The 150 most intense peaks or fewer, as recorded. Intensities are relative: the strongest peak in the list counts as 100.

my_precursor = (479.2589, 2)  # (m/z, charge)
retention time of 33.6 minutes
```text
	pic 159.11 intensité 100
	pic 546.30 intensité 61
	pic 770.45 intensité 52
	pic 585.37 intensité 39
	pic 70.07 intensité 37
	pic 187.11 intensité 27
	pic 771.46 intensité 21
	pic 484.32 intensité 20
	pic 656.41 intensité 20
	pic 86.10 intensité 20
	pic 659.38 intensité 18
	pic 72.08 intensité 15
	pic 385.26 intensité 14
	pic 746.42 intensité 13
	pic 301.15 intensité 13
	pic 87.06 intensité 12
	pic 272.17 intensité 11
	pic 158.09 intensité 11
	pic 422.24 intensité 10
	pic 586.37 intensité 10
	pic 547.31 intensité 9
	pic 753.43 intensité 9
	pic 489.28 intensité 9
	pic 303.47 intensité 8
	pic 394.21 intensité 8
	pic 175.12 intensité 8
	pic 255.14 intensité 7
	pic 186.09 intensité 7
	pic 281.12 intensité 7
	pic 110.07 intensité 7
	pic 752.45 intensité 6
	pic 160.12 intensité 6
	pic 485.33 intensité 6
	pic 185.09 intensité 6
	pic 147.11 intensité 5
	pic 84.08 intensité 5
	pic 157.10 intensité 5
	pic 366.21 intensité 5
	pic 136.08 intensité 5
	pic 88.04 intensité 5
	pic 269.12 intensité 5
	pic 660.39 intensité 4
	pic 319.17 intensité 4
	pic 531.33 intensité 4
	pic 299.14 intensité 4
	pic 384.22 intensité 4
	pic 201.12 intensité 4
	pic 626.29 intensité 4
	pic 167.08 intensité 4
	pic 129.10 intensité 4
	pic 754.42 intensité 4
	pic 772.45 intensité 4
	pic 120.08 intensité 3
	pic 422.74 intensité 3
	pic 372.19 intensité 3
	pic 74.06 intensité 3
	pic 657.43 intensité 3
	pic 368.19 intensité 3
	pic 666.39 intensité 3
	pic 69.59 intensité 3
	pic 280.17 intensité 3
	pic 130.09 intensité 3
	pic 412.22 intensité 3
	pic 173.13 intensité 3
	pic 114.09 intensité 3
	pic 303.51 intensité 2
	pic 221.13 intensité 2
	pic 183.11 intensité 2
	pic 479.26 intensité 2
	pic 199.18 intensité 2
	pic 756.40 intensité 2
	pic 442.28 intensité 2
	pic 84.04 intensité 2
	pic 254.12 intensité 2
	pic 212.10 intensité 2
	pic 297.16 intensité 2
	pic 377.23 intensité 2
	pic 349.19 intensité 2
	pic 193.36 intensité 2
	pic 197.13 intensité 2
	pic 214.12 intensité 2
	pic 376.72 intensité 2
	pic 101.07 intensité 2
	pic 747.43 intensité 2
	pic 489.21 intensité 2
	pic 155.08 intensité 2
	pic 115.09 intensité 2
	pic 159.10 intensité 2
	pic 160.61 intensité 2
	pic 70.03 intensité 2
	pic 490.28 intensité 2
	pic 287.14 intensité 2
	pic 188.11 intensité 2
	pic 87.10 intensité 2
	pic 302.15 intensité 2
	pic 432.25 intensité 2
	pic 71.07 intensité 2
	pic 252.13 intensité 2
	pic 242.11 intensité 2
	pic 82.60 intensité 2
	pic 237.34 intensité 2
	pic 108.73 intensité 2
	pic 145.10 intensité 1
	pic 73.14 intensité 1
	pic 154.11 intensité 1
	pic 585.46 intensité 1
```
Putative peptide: GGPSLGGIGSR (very strong, 99%)
Modifications: none
Molecular formula: C39H68N14O14
Theoretical neutral mass: 956.5039 Da
Precursor mass error: -0.7 ppm
Explained intensity: 32%
Backbone bonds with an ion: 8 of 10
Observed mass: 956.503 Da
Annotation: 546.30 is y(6) | 70.07 is Imm-P | 86.10 is Imm-L/I | 659.38 is y(7) | 746.42 is y(8) | 87.06 is a(2) | 158.09 is y(1)-17 | 422.24 is y(9)^2+ | 547.31 is y(6) isotope | 489.28 is y(5) | 394.21 is b(5)-18 | 175.12 is y(1) | 281.12 is b(4)-18 | 660.39 is y(7) isotope | 319.17 is y(3) | 299.14 is b(4) | 384.22 is a(5) | 422.74 is y(9)^2+ isotope | 412.22 is b(5) | 212.10 is b(3) | 747.43 is y(8) isotope | 490.28 is y(5) isotope | 87.10 is Imm-L/I isotope | 302.15 is y(3)-17 | 432.25 is y(4) | 71.07 is Imm-P isotope | 242.11 is internal GPS
Likely also present: SVNATVLPR, charge 2, m/z 478.78; its peaks: 187.11 is b(2) | 272.17 is y(2) | 301.15 is b(3) | 372.19 is b(4) | 385.26 is y(3) | 484.32 is y(4) | 585.37 is y(5) | 656.41 is y(6) | 770.45 is y(7)

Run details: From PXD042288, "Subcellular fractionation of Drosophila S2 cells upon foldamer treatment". The sample is from Drosophila melanogaster. Sample details: material: cultured cells; medium: Schneider's Drosophila medium; time: 48 h. Digestion protease: trypsin. Mass spectrometer: Q Exactive HF. Fragmentation method: HCD.